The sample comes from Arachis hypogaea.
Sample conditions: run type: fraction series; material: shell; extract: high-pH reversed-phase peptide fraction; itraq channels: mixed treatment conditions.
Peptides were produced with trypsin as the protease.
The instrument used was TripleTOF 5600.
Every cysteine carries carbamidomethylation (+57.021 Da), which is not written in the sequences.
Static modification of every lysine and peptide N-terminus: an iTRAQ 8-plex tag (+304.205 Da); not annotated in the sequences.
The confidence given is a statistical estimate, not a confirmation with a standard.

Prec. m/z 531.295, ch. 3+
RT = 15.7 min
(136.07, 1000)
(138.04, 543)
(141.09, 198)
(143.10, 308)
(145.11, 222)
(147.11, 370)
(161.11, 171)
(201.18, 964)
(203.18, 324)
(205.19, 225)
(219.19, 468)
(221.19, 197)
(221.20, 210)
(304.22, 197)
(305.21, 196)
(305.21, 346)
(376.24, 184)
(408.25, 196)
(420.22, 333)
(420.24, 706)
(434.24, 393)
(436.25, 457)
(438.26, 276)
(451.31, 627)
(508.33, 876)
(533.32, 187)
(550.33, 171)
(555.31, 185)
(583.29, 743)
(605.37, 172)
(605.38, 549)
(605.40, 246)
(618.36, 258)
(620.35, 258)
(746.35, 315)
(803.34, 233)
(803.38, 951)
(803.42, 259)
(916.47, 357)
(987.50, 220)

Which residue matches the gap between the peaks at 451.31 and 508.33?
The gap comes to 57.02. The residue that fits is glycine (G), residue mass 57.02.

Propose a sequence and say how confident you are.
1) DYYGLAPGK | firm, 99%

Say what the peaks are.
136.07 immonium Y; 305.21 tag ion; 420.24 b1; 451.31 y1; 508.33 y2; 555.31 a2; 583.29 b2; 605.40 y3; 746.35 b3; 803.38 b4; 916.47 b5; 987.50 b6

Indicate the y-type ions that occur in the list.
y1, y2 and y3.

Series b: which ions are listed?
b1, b2, b3, b4, b5 and b6.

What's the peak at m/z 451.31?
The peak at m/z 451.31 is assigned to y1, which represents the last residue (K), charge 1+.

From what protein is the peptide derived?
glutamine--tRNA ligase (Ahy_B09g099860, A0A444XUY1), residues 642 to 650 (other genes whose proteins hold it: 2).